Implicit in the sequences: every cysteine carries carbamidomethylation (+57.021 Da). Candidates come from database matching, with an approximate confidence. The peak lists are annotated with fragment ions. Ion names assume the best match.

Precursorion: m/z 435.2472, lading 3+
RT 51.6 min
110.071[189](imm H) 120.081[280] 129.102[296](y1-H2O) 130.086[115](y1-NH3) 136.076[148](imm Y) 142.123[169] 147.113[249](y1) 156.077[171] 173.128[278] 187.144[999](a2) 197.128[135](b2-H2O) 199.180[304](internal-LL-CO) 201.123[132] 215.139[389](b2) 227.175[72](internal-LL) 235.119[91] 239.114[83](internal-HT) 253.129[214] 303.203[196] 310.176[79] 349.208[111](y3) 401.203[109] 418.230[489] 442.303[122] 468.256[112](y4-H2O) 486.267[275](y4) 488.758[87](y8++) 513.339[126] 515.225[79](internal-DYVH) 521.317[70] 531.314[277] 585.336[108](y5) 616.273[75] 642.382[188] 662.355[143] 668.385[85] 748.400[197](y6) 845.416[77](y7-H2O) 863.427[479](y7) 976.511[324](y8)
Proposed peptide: ITLLDYVHTTK
Confidence in the match: 0.99
Modifications: none
Molecular formula: C60H98N14O18
Theoretical neutral mass: 1302.7184 Da
Error: +1.1 ppm
Bonds covered: 8 of 10
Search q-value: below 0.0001
From protein: Response regulator (SMUL_2080, A0AA86E059)
Position in protein: 251-261
Observed mass: 1302.720 Da
Stretches of unproven order: I1-T2

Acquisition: Species in the dataset: Sulfurospirillum multivorans and Sulfurospirillum cavolei NBRC 109482. The sample: material: cells; extract: crude extract, short SDS gel cleanup. Digested with trypsin. Mass spectrometer Orbitrap Fusion, fragmentation HCD.